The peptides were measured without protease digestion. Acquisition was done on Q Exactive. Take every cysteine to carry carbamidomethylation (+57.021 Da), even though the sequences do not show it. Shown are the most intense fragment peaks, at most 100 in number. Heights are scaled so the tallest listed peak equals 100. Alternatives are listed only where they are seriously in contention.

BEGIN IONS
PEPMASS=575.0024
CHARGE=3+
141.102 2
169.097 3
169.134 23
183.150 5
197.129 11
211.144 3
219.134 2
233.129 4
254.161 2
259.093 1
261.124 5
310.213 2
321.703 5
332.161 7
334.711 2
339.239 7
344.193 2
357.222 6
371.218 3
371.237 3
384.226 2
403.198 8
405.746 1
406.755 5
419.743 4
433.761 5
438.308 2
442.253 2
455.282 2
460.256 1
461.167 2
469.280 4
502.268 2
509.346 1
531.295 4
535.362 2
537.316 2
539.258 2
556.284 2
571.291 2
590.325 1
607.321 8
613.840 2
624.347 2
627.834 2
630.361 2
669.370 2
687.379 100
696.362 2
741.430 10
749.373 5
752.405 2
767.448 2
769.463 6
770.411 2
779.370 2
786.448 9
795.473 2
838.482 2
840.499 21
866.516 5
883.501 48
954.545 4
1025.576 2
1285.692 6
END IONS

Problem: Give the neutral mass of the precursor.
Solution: 1721.985 Da [(m/z − 1.00728) × 3].

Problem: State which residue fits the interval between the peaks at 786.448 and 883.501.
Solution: It works out to 97.053, which fits proline (P) (residue mass 97.053).

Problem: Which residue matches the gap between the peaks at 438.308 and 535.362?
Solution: Here the gap is 97.054, a match for proline (P) with its residue mass of 97.053.

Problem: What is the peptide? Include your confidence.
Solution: VPLKPYAAPVPRSQSL
Certainty: 0.99

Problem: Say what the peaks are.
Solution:
AP-CO internal: 141.102
AP internal: 169.097
a2: 169.134
b2: 197.129
b4-NH3++: 211.144
y2: 219.134
PY-CO internal: 233.129
PR internal: 254.161
PY internal: 261.124
b3: 310.213
PYA internal: 332.161
PLK internal: 339.239
y6++: 344.193
PYAA internal: 403.198
b4: 438.308
y8++: 442.253
KPYA internal: 460.256
b9++: 469.280
b5: 535.362
PVPRS internal: 537.316
PRSQS internal: 556.284
y5: 590.325
y6-H2O: 669.370
y6: 687.379
b7: 769.463
y7: 786.448
b8: 840.499
y8: 883.501
y9: 954.545
y10: 1025.576
y12: 1285.692

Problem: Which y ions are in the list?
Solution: y2, y5, y6, y7, y8, y9, y10 and y12.

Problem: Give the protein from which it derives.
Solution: Misshapen-like kinase 1 (Mink1, Q9JM52, Mus musculus), residues 589 to 604.